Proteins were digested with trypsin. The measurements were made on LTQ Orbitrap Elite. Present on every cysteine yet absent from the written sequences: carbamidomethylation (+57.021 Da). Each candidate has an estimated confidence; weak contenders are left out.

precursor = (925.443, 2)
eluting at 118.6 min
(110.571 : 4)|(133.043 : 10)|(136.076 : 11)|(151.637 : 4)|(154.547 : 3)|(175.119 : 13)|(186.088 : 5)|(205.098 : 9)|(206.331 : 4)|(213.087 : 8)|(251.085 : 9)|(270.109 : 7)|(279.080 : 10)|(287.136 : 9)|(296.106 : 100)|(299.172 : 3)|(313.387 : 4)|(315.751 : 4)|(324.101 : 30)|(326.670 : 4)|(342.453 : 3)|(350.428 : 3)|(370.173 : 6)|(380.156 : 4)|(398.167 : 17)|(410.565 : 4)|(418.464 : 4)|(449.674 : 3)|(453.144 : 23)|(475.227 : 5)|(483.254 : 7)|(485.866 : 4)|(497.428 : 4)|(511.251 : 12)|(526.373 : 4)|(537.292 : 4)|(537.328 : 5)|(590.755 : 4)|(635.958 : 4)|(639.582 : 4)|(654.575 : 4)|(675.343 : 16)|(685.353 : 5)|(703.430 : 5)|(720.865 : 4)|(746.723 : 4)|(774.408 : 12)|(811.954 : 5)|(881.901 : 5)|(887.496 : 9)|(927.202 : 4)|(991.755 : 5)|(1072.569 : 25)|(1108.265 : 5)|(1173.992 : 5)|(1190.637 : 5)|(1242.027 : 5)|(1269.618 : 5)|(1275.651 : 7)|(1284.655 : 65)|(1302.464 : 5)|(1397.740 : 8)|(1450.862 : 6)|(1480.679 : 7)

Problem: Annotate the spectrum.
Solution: [(133.043, "a1"), (136.076, "Y immonium"), (175.119, "y1"), (186.088, "int(GQ)"), (213.087, "int(PD)"), (270.109, "int(PDG)"), (287.136, "y2-NH3"), (296.106, "a2"), (299.172, "int(GQI)"), (324.101, "b2"), (398.167, "int(PDGQ)"), (453.144, "b3"), (475.227, "y4"), (511.251, "int(PDGQI)"), (675.343, "y6"), (774.408, "y7"), (887.496, "y8"), (1072.569, "y10"), (1284.655, "y12"), (1397.740, "y13")]

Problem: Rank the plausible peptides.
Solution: CYELPDGQIVTVGNER (0.99)

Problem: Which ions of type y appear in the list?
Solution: y1, y4, y6, y7, y8, y10, y12 and y13.